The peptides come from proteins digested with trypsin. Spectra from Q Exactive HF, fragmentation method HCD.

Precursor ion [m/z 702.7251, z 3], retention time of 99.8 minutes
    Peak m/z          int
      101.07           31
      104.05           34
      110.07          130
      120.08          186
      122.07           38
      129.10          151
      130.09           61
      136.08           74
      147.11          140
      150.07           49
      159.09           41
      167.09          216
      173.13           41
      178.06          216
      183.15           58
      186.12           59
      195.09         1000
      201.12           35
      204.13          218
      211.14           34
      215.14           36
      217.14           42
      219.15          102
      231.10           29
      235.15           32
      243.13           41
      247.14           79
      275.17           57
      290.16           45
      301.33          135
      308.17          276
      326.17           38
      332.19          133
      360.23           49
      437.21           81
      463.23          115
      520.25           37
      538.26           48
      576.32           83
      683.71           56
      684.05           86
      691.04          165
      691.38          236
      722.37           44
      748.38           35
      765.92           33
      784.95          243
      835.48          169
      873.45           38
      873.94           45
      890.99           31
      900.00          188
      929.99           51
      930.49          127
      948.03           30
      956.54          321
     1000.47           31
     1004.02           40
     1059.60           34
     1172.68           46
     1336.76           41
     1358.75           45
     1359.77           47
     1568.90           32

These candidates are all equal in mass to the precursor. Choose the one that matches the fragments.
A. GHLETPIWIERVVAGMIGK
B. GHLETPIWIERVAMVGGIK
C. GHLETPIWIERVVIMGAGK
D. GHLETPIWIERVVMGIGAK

GHLETPIWIERVVIMGAGK, listed as C.

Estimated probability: 99%
Labelled peaks: 104.05 imm. M, 110.07 imm. H, 129.10 y1-H2O, 130.09 y1-NH3, 147.11 y1, 159.09 imm. W, 167.09 a2, 183.15 int(PI-CO), 186.12 y2-H2O, 195.09 b2, 204.13 y2, 211.14 int(PI), 215.14 int(LE-CO), 231.10 int(ET), 243.13 int(LE), 275.17 y3, 290.16 b3-H2O, 308.17 b3, 332.19 y4, 437.21 b4, 463.23 y5, 520.25 b5-H2O, 538.26 b5, 576.32 y6, 765.92 b13++, 784.95 y14++, 835.48 y15++, 890.99 y16-H2O++, 900.00 y16++, 948.03 y17-NH3++, 956.54 y17++, 1059.60 y10, 1172.68 y11, 1358.75 y12, 1568.90 y14